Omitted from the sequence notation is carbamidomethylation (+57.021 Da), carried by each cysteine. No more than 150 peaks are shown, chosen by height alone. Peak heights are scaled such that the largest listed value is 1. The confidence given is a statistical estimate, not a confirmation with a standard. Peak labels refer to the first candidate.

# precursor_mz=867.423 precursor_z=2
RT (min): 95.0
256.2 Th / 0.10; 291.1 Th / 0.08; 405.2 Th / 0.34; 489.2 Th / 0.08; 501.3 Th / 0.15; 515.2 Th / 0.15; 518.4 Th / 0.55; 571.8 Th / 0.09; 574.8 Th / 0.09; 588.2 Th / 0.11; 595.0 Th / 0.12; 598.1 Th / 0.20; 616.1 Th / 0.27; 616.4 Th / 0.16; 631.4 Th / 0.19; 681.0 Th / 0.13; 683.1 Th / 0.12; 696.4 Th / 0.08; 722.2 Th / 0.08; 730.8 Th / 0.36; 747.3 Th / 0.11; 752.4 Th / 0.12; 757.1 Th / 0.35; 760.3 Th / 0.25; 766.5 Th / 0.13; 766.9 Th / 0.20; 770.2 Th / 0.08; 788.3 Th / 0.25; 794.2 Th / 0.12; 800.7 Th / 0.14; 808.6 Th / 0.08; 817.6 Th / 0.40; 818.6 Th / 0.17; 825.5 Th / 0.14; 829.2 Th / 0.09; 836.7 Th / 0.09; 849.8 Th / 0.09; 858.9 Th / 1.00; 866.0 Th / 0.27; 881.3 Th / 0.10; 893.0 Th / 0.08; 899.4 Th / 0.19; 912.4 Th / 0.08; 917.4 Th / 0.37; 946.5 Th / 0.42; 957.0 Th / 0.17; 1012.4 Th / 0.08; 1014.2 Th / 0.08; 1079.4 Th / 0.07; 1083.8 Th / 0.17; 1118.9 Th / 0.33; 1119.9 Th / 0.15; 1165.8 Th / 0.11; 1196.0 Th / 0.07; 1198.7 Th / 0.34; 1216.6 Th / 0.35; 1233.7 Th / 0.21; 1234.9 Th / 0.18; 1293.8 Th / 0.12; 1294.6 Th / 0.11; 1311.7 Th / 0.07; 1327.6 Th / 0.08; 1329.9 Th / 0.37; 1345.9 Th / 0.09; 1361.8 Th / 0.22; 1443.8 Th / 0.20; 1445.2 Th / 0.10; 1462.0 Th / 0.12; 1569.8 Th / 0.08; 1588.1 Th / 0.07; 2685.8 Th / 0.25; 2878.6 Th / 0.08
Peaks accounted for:
291.1  y3
405.2  y4
518.4  y5
631.4  y6
817.6  y7
946.5  y8
1118.9  y10
1233.7  y11
1361.8  y12
730.8  y13 2+
766.5  y14 2+
501.3  b5
616.1  b6
788.3  b8
917.4  b9
1216.6  b11
1329.9  b12
1443.8  b13
722.2  y13-H2O 2+
256.2  b3-H2O
770.2  b8-H2O
899.4  b9-H2O
1198.7  b11-H2O
1311.7  b12-H2O
1569.8  b15-H2O
588.2  a6
760.3  a8
858.9  p-H2O 2+
818.6  y7 13C
1119.9  y10 13C
ID: TTAVQDGDEWILNGSK, probability 99%
Modified residues: none
Monoisotopic mass: 1732.8268 Da
Cleavages seen: 11 of 15
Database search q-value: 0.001
Taxon: Desulfonema magnum
Stretches of unproven order: G7-D8, G14-K16

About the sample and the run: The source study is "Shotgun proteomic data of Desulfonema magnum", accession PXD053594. Taxonomy: Desulfonema magnum str. Montpellier. The protease used was trypsin. Instrument of acquisition: Bruker Daltonics amaZon series. The fragment scans are low resolution (about ±0.5 m/z).